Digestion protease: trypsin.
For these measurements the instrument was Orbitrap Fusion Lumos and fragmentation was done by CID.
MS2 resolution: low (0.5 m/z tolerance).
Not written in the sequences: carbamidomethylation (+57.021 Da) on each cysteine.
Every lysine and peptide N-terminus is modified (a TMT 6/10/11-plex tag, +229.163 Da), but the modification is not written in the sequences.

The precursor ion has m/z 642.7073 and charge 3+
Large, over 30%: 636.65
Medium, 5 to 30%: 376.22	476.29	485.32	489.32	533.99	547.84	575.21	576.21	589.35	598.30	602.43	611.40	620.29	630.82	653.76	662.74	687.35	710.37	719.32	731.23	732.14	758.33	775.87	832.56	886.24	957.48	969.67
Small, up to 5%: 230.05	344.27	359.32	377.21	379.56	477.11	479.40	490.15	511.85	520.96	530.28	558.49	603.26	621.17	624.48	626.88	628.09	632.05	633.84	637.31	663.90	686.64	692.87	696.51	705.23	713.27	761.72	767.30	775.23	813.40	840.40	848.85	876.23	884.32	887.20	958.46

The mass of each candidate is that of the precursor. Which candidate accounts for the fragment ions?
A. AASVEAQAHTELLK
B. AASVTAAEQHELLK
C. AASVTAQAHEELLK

AASVEAQAHTELLK, labeled A. Count the b and y ions that match: 20 for A, 10 for B and 11 for C.

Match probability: 99%
Peak annotations:
376.22	y(1) +K
489.32	y(2) +L
602.43	y(3) +L
832.56	y(5) +TE
969.67	y(6) +H
485.32	y(6)++
620.29	y(9)++ +AQA
687.35	b(5)
758.33	b(6) +A
957.48	b(8) +QA
479.40	b(8)++
547.84	b(9)++ +H
598.30	b(10)++ +T
662.74	b(11)++ +E
719.32	b(12)++ +L
775.87	b(13)++ +L
589.35	b(10)-H2O++
653.76	b(11)-H2O++
530.28	a(4)
636.65	prec-H2O+++
377.21	y(1) iso1
490.15	y(2) iso1
603.26	y(3) iso1
958.46	b(8) iso1